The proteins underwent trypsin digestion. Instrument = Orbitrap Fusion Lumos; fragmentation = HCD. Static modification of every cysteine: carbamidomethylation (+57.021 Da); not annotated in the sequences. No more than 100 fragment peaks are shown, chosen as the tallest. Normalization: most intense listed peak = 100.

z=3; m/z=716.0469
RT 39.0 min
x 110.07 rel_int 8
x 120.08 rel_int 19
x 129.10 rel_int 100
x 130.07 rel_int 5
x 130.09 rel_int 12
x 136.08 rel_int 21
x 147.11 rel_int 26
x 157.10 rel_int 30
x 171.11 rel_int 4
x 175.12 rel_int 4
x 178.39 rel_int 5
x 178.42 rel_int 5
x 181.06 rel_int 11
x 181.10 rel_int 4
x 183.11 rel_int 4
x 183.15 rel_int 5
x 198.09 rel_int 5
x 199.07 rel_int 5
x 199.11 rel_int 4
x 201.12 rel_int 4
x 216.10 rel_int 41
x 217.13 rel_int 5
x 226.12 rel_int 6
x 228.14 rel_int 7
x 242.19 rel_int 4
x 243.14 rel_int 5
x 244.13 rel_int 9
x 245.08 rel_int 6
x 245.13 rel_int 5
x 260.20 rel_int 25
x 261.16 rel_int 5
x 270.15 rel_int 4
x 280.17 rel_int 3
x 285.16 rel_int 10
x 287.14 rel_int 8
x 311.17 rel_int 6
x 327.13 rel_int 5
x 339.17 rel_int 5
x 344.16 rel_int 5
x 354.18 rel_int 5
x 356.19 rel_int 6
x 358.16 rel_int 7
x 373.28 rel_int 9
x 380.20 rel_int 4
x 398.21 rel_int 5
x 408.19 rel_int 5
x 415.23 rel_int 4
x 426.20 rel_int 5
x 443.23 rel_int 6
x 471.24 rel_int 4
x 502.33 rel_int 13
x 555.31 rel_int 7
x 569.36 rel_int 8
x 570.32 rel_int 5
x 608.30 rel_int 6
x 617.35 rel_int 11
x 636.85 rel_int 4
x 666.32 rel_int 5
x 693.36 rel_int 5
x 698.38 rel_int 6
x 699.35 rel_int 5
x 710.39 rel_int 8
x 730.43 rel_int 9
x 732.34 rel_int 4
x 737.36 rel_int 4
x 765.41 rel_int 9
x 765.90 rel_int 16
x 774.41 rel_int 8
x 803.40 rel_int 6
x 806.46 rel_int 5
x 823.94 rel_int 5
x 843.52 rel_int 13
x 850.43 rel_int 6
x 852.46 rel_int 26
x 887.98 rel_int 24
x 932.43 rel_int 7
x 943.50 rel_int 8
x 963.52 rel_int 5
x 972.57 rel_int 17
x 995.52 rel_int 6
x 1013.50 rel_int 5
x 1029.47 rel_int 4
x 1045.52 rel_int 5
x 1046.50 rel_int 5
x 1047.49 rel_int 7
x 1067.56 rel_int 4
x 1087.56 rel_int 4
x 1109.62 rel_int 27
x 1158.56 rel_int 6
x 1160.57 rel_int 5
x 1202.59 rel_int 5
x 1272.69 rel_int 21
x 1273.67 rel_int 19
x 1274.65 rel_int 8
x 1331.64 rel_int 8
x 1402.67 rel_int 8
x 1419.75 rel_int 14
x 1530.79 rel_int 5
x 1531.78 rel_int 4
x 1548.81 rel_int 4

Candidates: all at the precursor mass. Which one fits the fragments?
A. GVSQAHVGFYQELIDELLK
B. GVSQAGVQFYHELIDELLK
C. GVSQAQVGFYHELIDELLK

Pick B, GVSQAGVQFYHELIDELLK.

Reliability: 0.99
Fragment assignments: [(110.07, "immonium H"), (120.08, "immonium F"), (129.10, "a2"), (130.09, "y1-NH3"), (136.08, "immonium Y"), (147.11, "y1"), (157.10, "b2"), (198.09, "int. SQ-H2O"), (216.10, "int. SQ"), (226.12, "b3-H2O"), (228.14, "int. VQ"), (242.19, "y2-H2O"), (244.13, "b3"), (245.08, "int. DE"), (260.20, "y2"), (285.16, "int. GVQ"), (287.14, "int. SQA"), (344.16, "int. SQAG"), (354.18, "b4-H2O"), (356.19, "int. QAGV"), (358.16, "int. IDE"), (373.28, "y3"), (380.20, "int. HEL"), (415.23, "a5"), (426.20, "b5-NH3"), (443.23, "b5"), (471.24, "int. ELID"), (502.33, "y4"), (555.31, "y9 2+"), (617.35, "y5"), (636.85, "y10 2+"), (710.39, "y11 2+"), (730.43, "y6"), (765.41, "y12-H2O 2+"), (765.90, "y12-NH3 2+"), (774.41, "y12 2+"), (823.94, "y13 2+"), (843.52, "y7"), (852.46, "y14 2+"), (887.98, "y15 2+"), (943.50, "y16-NH3 2+"), (972.57, "y8"), (995.52, "y17 2+"), (1109.62, "y9"), (1272.69, "y10"), (1419.75, "y11"), (1530.79, "y12-NH3")]